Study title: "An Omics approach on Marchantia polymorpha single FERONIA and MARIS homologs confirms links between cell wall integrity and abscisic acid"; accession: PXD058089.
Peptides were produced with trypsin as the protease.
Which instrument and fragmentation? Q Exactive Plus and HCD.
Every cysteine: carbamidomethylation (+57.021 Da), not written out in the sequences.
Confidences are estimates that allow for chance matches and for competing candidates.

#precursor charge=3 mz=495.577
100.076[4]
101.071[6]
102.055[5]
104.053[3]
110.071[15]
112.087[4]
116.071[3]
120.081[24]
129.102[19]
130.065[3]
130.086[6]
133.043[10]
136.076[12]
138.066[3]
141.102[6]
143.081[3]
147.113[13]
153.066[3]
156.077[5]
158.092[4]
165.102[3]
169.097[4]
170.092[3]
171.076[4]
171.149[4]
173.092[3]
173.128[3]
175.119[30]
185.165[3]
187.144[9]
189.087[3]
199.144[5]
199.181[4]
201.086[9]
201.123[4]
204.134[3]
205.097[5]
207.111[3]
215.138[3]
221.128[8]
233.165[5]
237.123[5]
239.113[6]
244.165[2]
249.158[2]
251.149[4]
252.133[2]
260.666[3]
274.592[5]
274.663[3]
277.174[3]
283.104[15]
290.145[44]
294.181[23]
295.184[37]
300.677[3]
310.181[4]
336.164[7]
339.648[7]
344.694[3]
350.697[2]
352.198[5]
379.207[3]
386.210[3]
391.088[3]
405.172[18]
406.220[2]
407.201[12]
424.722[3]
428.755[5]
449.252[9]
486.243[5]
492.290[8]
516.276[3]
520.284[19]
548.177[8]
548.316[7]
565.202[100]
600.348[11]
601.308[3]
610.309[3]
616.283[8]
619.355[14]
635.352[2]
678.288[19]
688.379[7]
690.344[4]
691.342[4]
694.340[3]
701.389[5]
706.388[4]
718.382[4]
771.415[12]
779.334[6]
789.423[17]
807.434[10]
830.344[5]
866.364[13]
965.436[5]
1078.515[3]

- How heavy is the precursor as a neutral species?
  1483.709 Da, where the mass equals 3 times (m/z − 1.00728).

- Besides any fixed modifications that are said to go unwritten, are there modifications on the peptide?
  No reportable modification.

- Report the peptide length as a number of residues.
  Number of residues: 13.

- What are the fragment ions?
  175.119 is y1, 290.145 is y2, 405.172 is y3, 565.202 is y4, 283.104 is y4²⁺, 678.288 is y5, 339.648 is y5²⁺, 779.334 is y6, 866.364 is y7, 965.436 is y8, 1078.515 is y9, 169.097 is b2, 407.201 is b4, 520.284 is b5, 619.355 is b6, 310.181 is b6²⁺, 706.388 is b7, 807.434 is b8, 158.092 is y1-NH3, 548.177 is y4-NH3, 274.592 is y4-NH3²⁺, 252.133 is b3-H2O, 688.379 is b7-H2O, 344.694 is b7-H2O²⁺, 789.423 is b8-H2O, 141.102 is a2, 379.207 is a4, 492.290 is a5, 171.076 is int(ST-H2O), 187.144 is int(TI-CO), 189.087 is int(ST), 215.138 is int(TI), 239.113 is int(TH), 251.149 is int(HI), 336.164 is int(PTH), 352.198 is int(THI), 391.088 is int(CDD), 449.252 is int(PTHI), 548.316 is int(PTHIV), 635.352 is int(PTHIVS), 110.071 is Imm-H, 112.087 is Imm-R-NH3, 133.043 is Imm-C(cam)

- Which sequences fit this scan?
  APTHIVSTICDDR
Probability correct: 99%

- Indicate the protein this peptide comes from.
  ATP citrate synthase (AXG93_1217s1090, A0A176VT24), residues 349 to 361 (shared; other genes: 1).